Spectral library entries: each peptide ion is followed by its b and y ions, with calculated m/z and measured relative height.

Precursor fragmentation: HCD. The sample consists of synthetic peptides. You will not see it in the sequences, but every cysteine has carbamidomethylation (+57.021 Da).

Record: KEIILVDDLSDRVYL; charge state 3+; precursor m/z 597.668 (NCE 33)
m_z = 132.102, h = 590, ion = y1; m_z = 258.145, h = 140, ion = b2
m_z = 295.165, h = 260, ion = y2; m_z = 299.202, h = 20, ion = b5 2+
m_z = 348.736, h = 20, ion = b6 2+; m_z = 371.229, h = 290, ion = b3
m_z = 376.701, h = 20, ion = y6 2+; m_z = 463.763, h = 10, ion = b8 2+
m_z = 484.313, h = 380, ion = b4; m_z = 550.335, h = 110, ion = y4
m_z = 597.397, h = 650, ion = b5; m_z = 665.362, h = 250, ion = y5
m_z = 696.465, h = 180, ion = b6; m_z = 699.385, h = 290, ion = b12 2+
m_z = 748.920, h = 160, ion = b13 2+; m_z = 752.394, h = 1000, ion = y6
m_z = 811.492, h = 70, ion = b7; m_z = 830.451, h = 50, ion = b14 2+
m_z = 865.478, h = 120, ion = y7; m_z = 926.519, h = 300, ion = b8
m_z = 980.505, h = 90, ion = y8; m_z = 1039.603, h = 20, ion = b9
m_z = 1095.532, h = 120, ion = y9; m_z = 1194.600, h = 10, ion = y10

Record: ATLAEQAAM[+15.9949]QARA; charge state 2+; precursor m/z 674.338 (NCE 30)
m_z = 173.092, h = 308, ion = b2; m_z = 246.156, h = 372, ion = y2
m_z = 286.176, h = 333, ion = b3; m_z = 317.193, h = 244, ion = y3
m_z = 357.213, h = 461, ion = b4; m_z = 431.714, h = 77, ion = y8 2+
m_z = 445.252, h = 308, ion = y4; m_z = 486.256, h = 218, ion = b5
m_z = 496.235, h = 90, ion = y9 2+; m_z = 531.753, h = 90, ion = y10 2+
m_z = 588.296, h = 128, ion = y11 2+; m_z = 592.287, h = 436, ion = y5
m_z = 614.314, h = 115, ion = b6; m_z = 629.814, h = 51, ion = b12 2+
m_z = 663.324, h = 885, ion = y6; m_z = 685.352, h = 154, ion = b7
m_z = 734.361, h = 1000, ion = y7; m_z = 756.389, h = 38, ion = b8
m_z = 862.420, h = 974, ion = y8; m_z = 903.424, h = 38, ion = b9
m_z = 991.463, h = 949, ion = y9; m_z = 1062.500, h = 718, ion = y10
m_z = 1175.584, h = 141, ion = y11

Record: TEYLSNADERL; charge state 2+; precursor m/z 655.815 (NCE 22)
m_z = 231.098, h = 640, ion = b2; m_z = 288.203, h = 40, ion = y2
m_z = 394.161, h = 570, ion = b3; m_z = 417.246, h = 90, ion = y3
m_z = 507.245, h = 270, ion = b4; m_z = 532.273, h = 200, ion = y4
m_z = 540.770, h = 450, ion = y9 2+; m_z = 590.267, h = 210, ion = b10 2+
m_z = 594.277, h = 80, ion = b5; m_z = 603.310, h = 150, ion = y5
m_z = 605.291, h = 20, ion = y10 2+; m_z = 708.320, h = 30, ion = b6
m_z = 717.353, h = 270, ion = y6; m_z = 779.357, h = 70, ion = b7
m_z = 804.385, h = 1000, ion = y7; m_z = 894.384, h = 30, ion = b8
m_z = 917.469, h = 460, ion = y8; m_z = 1023.427, h = 10, ion = b9
m_z = 1080.532, h = 730, ion = y9

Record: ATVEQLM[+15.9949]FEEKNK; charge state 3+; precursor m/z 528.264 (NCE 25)
m_z = 173.092, h = 170, ion = b2; m_z = 261.156, h = 20, ion = y2
m_z = 389.251, h = 20, ion = y3; m_z = 397.706, h = 20, ion = y6 2+
m_z = 518.293, h = 10, ion = y4; m_z = 527.766, h = 200, ion = y8 2+
m_z = 529.262, h = 20, ion = b5; m_z = 591.795, h = 160, ion = y9 2+
m_z = 656.316, h = 540, ion = y10 2+; m_z = 705.850, h = 1000, ion = y11 2+
m_z = 756.374, h = 140, ion = y12 2+; m_z = 794.404, h = 30, ion = y6
m_z = 941.440, h = 20, ion = y7; m_z = 1054.524, h = 20, ion = y8

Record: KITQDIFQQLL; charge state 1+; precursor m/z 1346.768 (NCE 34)
m_z = 132.102, h = 20, ion = y1; m_z = 242.186, h = 80, ion = b2
m_z = 245.186, h = 30, ion = y2; m_z = 343.234, h = 90, ion = b3
m_z = 373.245, h = 60, ion = y3; m_z = 471.293, h = 180, ion = b4
m_z = 501.303, h = 40, ion = y4; m_z = 586.320, h = 1000, ion = b5
m_z = 648.372, h = 40, ion = y5; m_z = 699.404, h = 880, ion = b6
m_z = 846.472, h = 610, ion = b7; m_z = 974.531, h = 620, ion = b8
m_z = 1102.589, h = 570, ion = b9; m_z = 1215.673, h = 390, ion = b10

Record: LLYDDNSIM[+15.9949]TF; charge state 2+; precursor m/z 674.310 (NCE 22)
m_z = 166.086, h = 500, ion = y1; m_z = 227.175, h = 460, ion = b2
m_z = 267.134, h = 1000, ion = y2; m_z = 390.239, h = 80, ion = b3
m_z = 414.169, h = 410, ion = y3; m_z = 505.266, h = 70, ion = b4
m_z = 527.253, h = 50, ion = y4; m_z = 614.285, h = 60, ion = y5
m_z = 620.293, h = 70, ion = b5; m_z = 734.336, h = 60, ion = b6
m_z = 821.368, h = 110, ion = b7; m_z = 934.452, h = 170, ion = b8
m_z = 1081.487, h = 430, ion = b9; m_z = 1121.446, h = 120, ion = y9
m_z = 1182.535, h = 150, ion = b10

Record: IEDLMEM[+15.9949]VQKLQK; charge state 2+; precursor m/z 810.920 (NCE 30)
m_z = 147.113, h = 300, ion = y1; m_z = 243.134, h = 390, ion = b2
m_z = 275.171, h = 240, ion = y2; m_z = 358.161, h = 1000, ion = b3
m_z = 388.255, h = 160, ion = y3; m_z = 471.245, h = 180, ion = b4
m_z = 516.350, h = 160, ion = y4; m_z = 575.802, h = 80, ion = y9 2+
m_z = 632.344, h = 260, ion = y10 2+; m_z = 644.409, h = 210, ion = y5
m_z = 689.857, h = 430, ion = y11 2+; m_z = 731.328, h = 60, ion = b6
m_z = 743.477, h = 180, ion = y6; m_z = 754.378, h = 190, ion = y12 2+
m_z = 890.513, h = 210, ion = y7; m_z = 1019.555, h = 470, ion = y8
m_z = 1105.490, h = 70, ion = b9; m_z = 1150.596, h = 370, ion = y9
m_z = 1346.669, h = 220, ion = b11; m_z = 1378.707, h = 140, ion = y11
m_z = 1474.728, h = 80, ion = b12

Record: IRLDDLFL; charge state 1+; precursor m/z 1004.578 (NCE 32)
m_z = 270.192, h = 90, ion = b2; m_z = 383.277, h = 30, ion = b3
m_z = 498.303, h = 410, ion = b4; m_z = 613.330, h = 1000, ion = b5
m_z = 726.414, h = 90, ion = b6; m_z = 873.483, h = 130, ion = b7
m_z = 891.493, h = 650, ion = y7

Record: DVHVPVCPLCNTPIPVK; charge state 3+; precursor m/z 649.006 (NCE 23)
m_z = 147.113, h = 160, ion = y1; m_z = 324.179, h = 20, ion = b6 2+
m_z = 343.234, h = 700, ion = y3; m_z = 352.162, h = 60, ion = b3
m_z = 404.195, h = 400, ion = b7 2+; m_z = 451.230, h = 350, ion = b4
m_z = 452.721, h = 640, ion = b8 2+; m_z = 464.750, h = 170, ion = y8 2+
m_z = 509.263, h = 300, ion = b9 2+; m_z = 553.371, h = 330, ion = y5
m_z = 569.818, h = 1000, ion = y10 2+; m_z = 589.278, h = 190, ion = b10 2+
m_z = 646.300, h = 60, ion = b11 2+; m_z = 647.351, h = 420, ion = b6
m_z = 649.833, h = 180, ion = y11 2+; m_z = 654.419, h = 130, ion = y6
m_z = 696.824, h = 450, ion = b12 2+; m_z = 745.350, h = 60, ion = b13 2+
m_z = 747.894, h = 30, ion = y13 2+; m_z = 768.461, h = 400, ion = y7
m_z = 801.892, h = 290, ion = b14 2+; m_z = 807.382, h = 760, ion = b7
m_z = 850.418, h = 20, ion = b15 2+; m_z = 899.953, h = 100, ion = b16 2+
m_z = 928.492, h = 820, ion = y8; m_z = 1017.519, h = 200, ion = b9
m_z = 1041.576, h = 70, ion = y9; m_z = 1138.629, h = 430, ion = y10
m_z = 1177.549, h = 20, ion = b10; m_z = 1291.592, h = 30, ion = b11
m_z = 1392.640, h = 30, ion = b12

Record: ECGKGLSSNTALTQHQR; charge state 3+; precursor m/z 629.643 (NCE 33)
m_z = 175.119, h = 140, ion = y1; m_z = 220.622, h = 60, ion = y3 2+
m_z = 290.081, h = 90, ion = b2; m_z = 303.178, h = 190, ion = y2
m_z = 335.175, h = 160, ion = y5 2+; m_z = 391.717, h = 160, ion = y6 2+
m_z = 427.236, h = 70, ion = y7 2+; m_z = 440.236, h = 310, ion = y3
m_z = 467.208, h = 20, ion = b9 2+; m_z = 477.759, h = 60, ion = y8 2+
m_z = 517.732, h = 90, ion = b10 2+; m_z = 534.781, h = 20, ion = y9 2+
m_z = 553.251, h = 20, ion = b11 2+; m_z = 568.295, h = 350, ion = y4
m_z = 578.297, h = 60, ion = y10 2+; m_z = 621.813, h = 80, ion = y11 2+
m_z = 645.302, h = 50, ion = b6; m_z = 669.343, h = 1000, ion = y5
m_z = 678.355, h = 20, ion = y12 2+; m_z = 706.866, h = 120, ion = y13 2+
m_z = 732.334, h = 20, ion = b7; m_z = 770.913, h = 40, ion = y14 2+
m_z = 782.427, h = 750, ion = y6; m_z = 799.424, h = 190, ion = y15 2+
m_z = 819.367, h = 20, ion = b8; m_z = 853.464, h = 380, ion = y7
m_z = 933.409, h = 50, ion = b9; m_z = 954.512, h = 140, ion = y8
m_z = 1034.457, h = 10, ion = b10; m_z = 1068.554, h = 30, ion = y9
m_z = 1105.494, h = 40, ion = b11; m_z = 1155.587, h = 20, ion = y10
m_z = 1242.619, h = 40, ion = y11

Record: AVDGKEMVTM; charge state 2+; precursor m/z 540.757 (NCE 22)
m_z = 150.058, h = 260, ion = y1; m_z = 171.113, h = 360, ion = b2
m_z = 251.106, h = 540, ion = y2; m_z = 286.140, h = 40, ion = b3
m_z = 350.174, h = 20, ion = y3; m_z = 366.173, h = 10, ion = b7 2+
m_z = 415.707, h = 20, ion = b8 2+; m_z = 455.704, h = 40, ion = y8 2+
m_z = 466.231, h = 110, ion = b9 2+; m_z = 471.256, h = 20, ion = b5
m_z = 505.238, h = 50, ion = y9 2+; m_z = 600.299, h = 20, ion = b6
m_z = 731.339, h = 80, ion = b7; m_z = 738.352, h = 10, ion = y6
m_z = 795.374, h = 80, ion = y7; m_z = 830.408, h = 550, ion = b8
m_z = 910.401, h = 1000, ion = y8; m_z = 931.455, h = 310, ion = b9

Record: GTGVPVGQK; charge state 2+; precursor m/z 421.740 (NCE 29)
m_z = 147.113, h = 50, ion = y1; m_z = 159.076, h = 100, ion = b2
m_z = 216.098, h = 50, ion = b3; m_z = 264.661, h = 220, ion = y5 2+
m_z = 275.171, h = 20, ion = y2; m_z = 315.166, h = 70, ion = b4
m_z = 332.193, h = 190, ion = y3; m_z = 431.261, h = 60, ion = y4
m_z = 511.287, h = 40, ion = b6; m_z = 528.314, h = 1000, ion = y5
m_z = 684.404, h = 210, ion = y7